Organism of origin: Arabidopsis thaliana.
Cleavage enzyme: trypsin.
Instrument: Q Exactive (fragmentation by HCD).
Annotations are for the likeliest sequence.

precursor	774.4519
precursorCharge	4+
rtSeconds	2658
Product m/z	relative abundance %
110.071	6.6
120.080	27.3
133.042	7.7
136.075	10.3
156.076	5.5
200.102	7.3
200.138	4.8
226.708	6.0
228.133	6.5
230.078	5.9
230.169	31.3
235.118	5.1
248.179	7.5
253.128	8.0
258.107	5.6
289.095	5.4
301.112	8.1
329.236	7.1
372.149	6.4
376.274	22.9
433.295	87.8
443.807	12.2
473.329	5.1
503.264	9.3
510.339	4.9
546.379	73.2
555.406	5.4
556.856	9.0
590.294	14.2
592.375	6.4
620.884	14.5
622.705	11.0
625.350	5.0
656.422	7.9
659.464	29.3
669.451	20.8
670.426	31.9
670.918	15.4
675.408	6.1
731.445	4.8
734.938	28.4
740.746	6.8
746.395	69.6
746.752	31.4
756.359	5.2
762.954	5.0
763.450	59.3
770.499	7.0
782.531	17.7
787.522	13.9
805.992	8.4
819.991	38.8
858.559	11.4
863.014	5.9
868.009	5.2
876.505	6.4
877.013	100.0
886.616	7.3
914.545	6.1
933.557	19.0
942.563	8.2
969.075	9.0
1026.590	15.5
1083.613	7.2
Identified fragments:
y1 +K[+229.1629] 376.274
y2 +G 433.295
y3 +I 546.379
y4 +L 659.464
y5 +Q 787.522
y6 +A 858.559
b1 +[+229.1629]-V 329.236
b4 +SIK[+229.1629] 886.616
b4^2 443.807
b6^2 +PE 556.856
b7^2 +A 592.375
b8^2 +G 620.884
b9^2 +V 670.426
b10^2 +E 734.938
b11^2 +G 763.450
b12^2 +L 819.991
b13^2 +N 877.013
b14^2 +I 933.557
b15^2 +A 969.075
b16^2 +D 1026.590
b17^2 +N 1083.613
y5-NH3 770.499
b13-H2O^2 868.009
internal AQ 200.102
internal LN-CO 200.138
internal LN 228.133
internal DN 230.078
internal EAG 258.107
internal ADN 301.112
internal ADNA 372.149
whole tag 230.169
b9^2 isotope 670.918
Candidate peptides:
* [+229.1629]-VSIK[+229.1629]PEAGVEGLNIADNAAQLIGK[+229.1629] 99%
Molecular formula: C129[13C]12H239N32[15N]3O41; Theoretical neutral mass: 3093.8006 Da; Precursor mass error: -7.1 ppm; Matched intensity: 67%; Bonds covered: 20 of 23; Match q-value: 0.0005; Protein: Cysteine synthase, chloroplastic/chromoplastic (OASB, P47999); Residues: 62-85; Taxon: Arabidopsis thaliana; Measured neutral mass: 3093.778 Da; Specificity: one end was not made by the enzyme; Stretches of unproven order: S2-K4, P5-E6